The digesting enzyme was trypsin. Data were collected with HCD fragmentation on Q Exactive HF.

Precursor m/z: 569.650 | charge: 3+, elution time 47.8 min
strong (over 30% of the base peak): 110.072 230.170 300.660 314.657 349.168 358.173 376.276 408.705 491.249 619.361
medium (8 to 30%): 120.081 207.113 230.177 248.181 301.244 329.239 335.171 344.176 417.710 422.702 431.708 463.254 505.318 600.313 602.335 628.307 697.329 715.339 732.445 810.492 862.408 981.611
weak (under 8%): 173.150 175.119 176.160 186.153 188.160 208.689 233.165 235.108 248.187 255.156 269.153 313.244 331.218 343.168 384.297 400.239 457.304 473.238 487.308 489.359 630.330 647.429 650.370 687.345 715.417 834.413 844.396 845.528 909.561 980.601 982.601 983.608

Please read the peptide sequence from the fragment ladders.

For precursor m/z 569.650 and charge 3+: neutral mass 1705.928 Da.

From a start of water plus a proton (19.018), the y ions read from the C-terminal end:
y1 376.276: +357.258 = K(+229.16)
y2 505.318: +129.042 = E
y3 619.361: +114.043 = N
y4 732.445: +113.084 = L/I
y5 845.528: +113.083 = L/I
From the last y ion to the intact peptide (MH+): 861.41 = a gap (residues unknown)

b fragments, read from the N-terminus, starting with one proton (1.007):
b1 331.218: +330.211 = T with the terminal +229.16
b2 491.249: +160.031 = C(+57.02)
b3 628.307: +137.058 = H
b4 715.339: +87.032 = S
b5 862.408: +147.069 = F

The matching sequence is (tmt)-TC(cam)HSFIINEK(tmt), which has a calculated mass of 1705.923 Da. The mass differences alone cannot distinguish L from I.

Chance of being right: 99%
Fragment matches: 376.276 = y1, 505.318 = y2, 619.361 = y3, 732.445 = y4, 845.528 = y5, 331.218 = b1, 491.249 = b2, 628.307 = b3, 314.657 = b3^2, 715.339 = b4, 358.173 = b4^2, 862.408 = b5, 431.708 = b5^2, 487.308 = y2-18, 602.335 = y3-17, 715.417 = y4-17, 473.238 = b2-18, 697.329 = b4-18, 349.168 = b4-18^2, 844.396 = b5-18, 422.702 = b5-18^2, 463.254 = a2, 600.313 = a3, 687.345 = a4, 834.413 = a5, 207.113 = int SF-28, 235.108 = int SF, 110.072 = imm(H), 120.081 = imm(F), 230.170 = cleaved tag